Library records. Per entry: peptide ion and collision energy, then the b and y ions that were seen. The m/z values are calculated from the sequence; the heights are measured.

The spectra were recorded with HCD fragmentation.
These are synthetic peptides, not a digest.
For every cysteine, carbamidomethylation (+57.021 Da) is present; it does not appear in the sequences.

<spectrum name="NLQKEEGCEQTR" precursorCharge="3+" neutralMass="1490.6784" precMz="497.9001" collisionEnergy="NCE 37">
<msms>
  <Peak mz="750.320" intensity="100" ion="y6"/>
  <Peak mz="175.119" intensity="100" ion="y1"/>
  <Peak mz="533.268" intensity="98" ion="y4"/>
  <Peak mz="879.362" intensity="77" ion="y7"/>
  <Peak mz="1008.405" intensity="69" ion="y8"/>
  <Peak mz="404.225" intensity="57" ion="y3"/>
  <Peak mz="693.298" intensity="45" ion="y5"/>
  <Peak mz="568.754" intensity="40" ion="y9++"/>
  <Peak mz="276.167" intensity="24" ion="y2"/>
  <Peak mz="659.291" intensity="22" ion="b11++"/>
  <Peak mz="228.134" intensity="22" ion="b2"/>
  <Peak mz="1136.500" intensity="16" ion="y9"/>
</msms>
</spectrum>

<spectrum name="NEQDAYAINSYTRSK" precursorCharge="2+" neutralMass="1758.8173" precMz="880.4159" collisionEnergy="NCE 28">
<msms>
  <Peak mz="1039.553" intensity="100" ion="y9"/>
  <Peak mz="855.432" intensity="79" ion="y7"/>
  <Peak mz="968.516" intensity="66" ion="y8"/>
  <Peak mz="758.873" intensity="60" ion="y13++"/>
  <Peak mz="1202.616" intensity="56" ion="y10"/>
  <Peak mz="1273.654" intensity="40" ion="y11"/>
  <Peak mz="244.093" intensity="38" ion="b2"/>
  <Peak mz="487.178" intensity="36" ion="b4"/>
  <Peak mz="1388.680" intensity="36" ion="y12"/>
  <Peak mz="558.215" intensity="30" ion="b5"/>
  <Peak mz="741.389" intensity="27" ion="y6"/>
  <Peak mz="372.151" intensity="21" ion="b3"/>
  <Peak mz="823.394" intensity="21" ion="y14++"/>
  <Peak mz="654.357" intensity="18" ion="y5"/>
  <Peak mz="792.316" intensity="17" ion="b7"/>
  <Peak mz="721.279" intensity="17" ion="b6"/>
  <Peak mz="491.294" intensity="15" ion="y4"/>
  <Peak mz="390.246" intensity="11" ion="y3"/>
  <Peak mz="1516.739" intensity="11" ion="y13"/>
  <Peak mz="637.330" intensity="10" ion="y11++"/>
  <Peak mz="905.400" intensity="9" ion="b8"/>
  <Peak mz="234.145" intensity="4" ion="y2"/>
</msms>
</spectrum>

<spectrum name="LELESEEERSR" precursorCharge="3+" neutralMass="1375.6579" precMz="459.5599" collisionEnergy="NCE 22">
<msms>
  <Peak mz="567.773" intensity="100" ion="y9++"/>
  <Peak mz="632.294" intensity="25" ion="y10++"/>
  <Peak mz="243.134" intensity="25" ion="b2"/>
  <Peak mz="511.231" intensity="15" ion="y8++"/>
  <Peak mz="446.710" intensity="8" ion="y7++"/>
  <Peak mz="356.218" intensity="2" ion="b3"/>
  <Peak mz="274.151" intensity="1" ion="y4++"/>
  <Peak mz="403.194" intensity="1" ion="y6++"/>
  <Peak mz="175.119" intensity="1" ion="y1"/>
  <Peak mz="547.295" intensity="1" ion="y4"/>
  <Peak mz="485.261" intensity="1" ion="b4"/>
  <Peak mz="338.672" intensity="1" ion="y5++"/>
  <Peak mz="209.630" intensity="1" ion="y3++"/>
</msms>
</spectrum>

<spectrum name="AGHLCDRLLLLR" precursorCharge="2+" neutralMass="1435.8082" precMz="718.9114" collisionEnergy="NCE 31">
<msms>
  <Peak mz="175.119" intensity="100" ion="y1"/>
  <Peak mz="654.882" intensity="75" ion="y10++"/>
  <Peak mz="266.125" intensity="30" ion="b3"/>
  <Peak mz="1262.704" intensity="24" ion="b11"/>
  <Peak mz="783.556" intensity="20" ion="y6"/>
  <Peak mz="1036.536" intensity="18" ion="b9"/>
  <Peak mz="654.266" intensity="17" ion="b6"/>
  <Peak mz="575.313" intensity="16" ion="b10++"/>
  <Peak mz="518.771" intensity="14" ion="b9++"/>
  <Peak mz="631.856" intensity="13" ion="b11++"/>
  <Peak mz="379.209" intensity="13" ion="b4"/>
  <Peak mz="288.203" intensity="10" ion="y2"/>
  <Peak mz="392.282" intensity="9" ion="y6++"/>
  <Peak mz="586.353" intensity="8" ion="y9++"/>
  <Peak mz="1149.620" intensity="8" ion="b10"/>
  <Peak mz="462.229" intensity="8" ion="b8++"/>
  <Peak mz="683.393" intensity="7" ion="y11++"/>
  <Peak mz="627.455" intensity="7" ion="y5"/>
</msms>
</spectrum>

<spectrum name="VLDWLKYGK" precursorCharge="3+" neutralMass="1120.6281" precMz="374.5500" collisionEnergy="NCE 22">
<msms>
  <Peak mz="511.787" intensity="100" ion="y8++"/>
  <Peak mz="455.245" intensity="57" ion="y7++"/>
  <Peak mz="608.377" intensity="18" ion="y5"/>
  <Peak mz="397.732" intensity="18" ion="y6++"/>
  <Peak mz="213.160" intensity="17" ion="b2"/>
  <Peak mz="495.293" intensity="8" ion="y4"/>
  <Peak mz="367.198" intensity="7" ion="y3"/>
  <Peak mz="147.113" intensity="7" ion="y1"/>
</msms>
</spectrum>

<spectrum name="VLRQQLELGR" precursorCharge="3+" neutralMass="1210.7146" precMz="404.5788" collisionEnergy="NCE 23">
<msms>
  <Peak mz="556.830" intensity="100" ion="y9++"/>
  <Peak mz="500.288" intensity="90" ion="y8++"/>
  <Peak mz="474.267" intensity="88" ion="y4"/>
  <Peak mz="345.224" intensity="55" ion="y3"/>
  <Peak mz="213.160" intensity="36" ion="b2"/>
  <Peak mz="625.378" intensity="30" ion="b5"/>
  <Peak mz="313.193" intensity="28" ion="b5++"/>
  <Peak mz="175.119" intensity="20" ion="y1"/>
  <Peak mz="587.351" intensity="19" ion="y5"/>
  <Peak mz="232.140" intensity="15" ion="y2"/>
  <Peak mz="369.735" intensity="13" ion="b6++"/>
  <Peak mz="434.256" intensity="9" ion="b7++"/>
</msms>
</spectrum>

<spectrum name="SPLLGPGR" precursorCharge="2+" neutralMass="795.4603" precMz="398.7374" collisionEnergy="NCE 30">
<msms>
  <Peak mz="386.215" intensity="100" ion="y4"/>
  <Peak mz="499.299" intensity="95" ion="y5"/>
  <Peak mz="612.383" intensity="56" ion="y6"/>
  <Peak mz="185.092" intensity="35" ion="b2"/>
  <Peak mz="298.176" intensity="31" ion="b3"/>
  <Peak mz="355.221" intensity="14" ion="y7++"/>
  <Peak mz="329.193" intensity="13" ion="y3"/>
  <Peak mz="175.119" intensity="5" ion="y1"/>
  <Peak mz="411.260" intensity="4" ion="b4"/>
  <Peak mz="709.436" intensity="3" ion="y7"/>
  <Peak mz="622.356" intensity="2" ion="b7"/>
  <Peak mz="250.153" intensity="1" ion="y5++"/>
  <Peak mz="232.140" intensity="1" ion="y2"/>
  <Peak mz="468.282" intensity="1" ion="b5"/>
</msms>
</spectrum>

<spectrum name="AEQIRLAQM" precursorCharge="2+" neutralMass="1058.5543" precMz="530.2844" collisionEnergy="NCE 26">
<msms>
  <Peak mz="782.452" intensity="100" ion="b7"/>
  <Peak mz="150.058" intensity="56" ion="y1"/>
  <Peak mz="910.510" intensity="51" ion="b8"/>
  <Peak mz="278.117" intensity="48" ion="y2"/>
  <Peak mz="859.482" intensity="38" ion="y7"/>
  <Peak mz="455.759" intensity="28" ion="b8++"/>
  <Peak mz="201.087" intensity="25" ion="b2"/>
  <Peak mz="391.730" intensity="19" ion="b7++"/>
  <Peak mz="731.423" intensity="19" ion="y6"/>
  <Peak mz="618.339" intensity="15" ion="y5"/>
  <Peak mz="711.415" intensity="13" ion="b6"/>
  <Peak mz="329.146" intensity="13" ion="b3"/>
  <Peak mz="598.331" intensity="12" ion="b5"/>
  <Peak mz="430.245" intensity="8" ion="y7++"/>
  <Peak mz="349.154" intensity="3" ion="y3"/>
  <Peak mz="356.211" intensity="3" ion="b6++"/>
</msms>
</spectrum>

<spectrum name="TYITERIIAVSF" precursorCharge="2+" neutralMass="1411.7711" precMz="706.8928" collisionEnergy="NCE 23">
<msms>
  <Peak mz="253.118" intensity="100" ion="y2"/>
  <Peak mz="1160.667" intensity="92" ion="b10"/>
  <Peak mz="1061.599" intensity="51" ion="b9"/>
  <Peak mz="990.562" intensity="48" ion="b8"/>
  <Peak mz="531.303" intensity="41" ion="b9++"/>
  <Peak mz="580.837" intensity="26" ion="b10++"/>
  <Peak mz="624.353" intensity="16" ion="b11++"/>
  <Peak mz="166.086" intensity="15" ion="y1"/>
  <Peak mz="1035.583" intensity="15" ion="y9"/>
  <Peak mz="265.118" intensity="15" ion="b2"/>
  <Peak mz="1148.667" intensity="15" ion="y10"/>
  <Peak mz="423.224" intensity="13" ion="y4"/>
  <Peak mz="352.187" intensity="12" ion="y3"/>
  <Peak mz="1247.699" intensity="9" ion="b11"/>
  <Peak mz="877.478" intensity="8" ion="b7"/>
  <Peak mz="495.785" intensity="7" ion="b8++"/>
  <Peak mz="378.202" intensity="4" ion="b3"/>
  <Peak mz="934.536" intensity="3" ion="y8"/>
  <Peak mz="764.394" intensity="2" ion="b6"/>
  <Peak mz="479.250" intensity="2" ion="b4"/>
  <Peak mz="536.308" intensity="2" ion="y5"/>
  <Peak mz="805.493" intensity="2" ion="y7"/>
</msms>
</spectrum>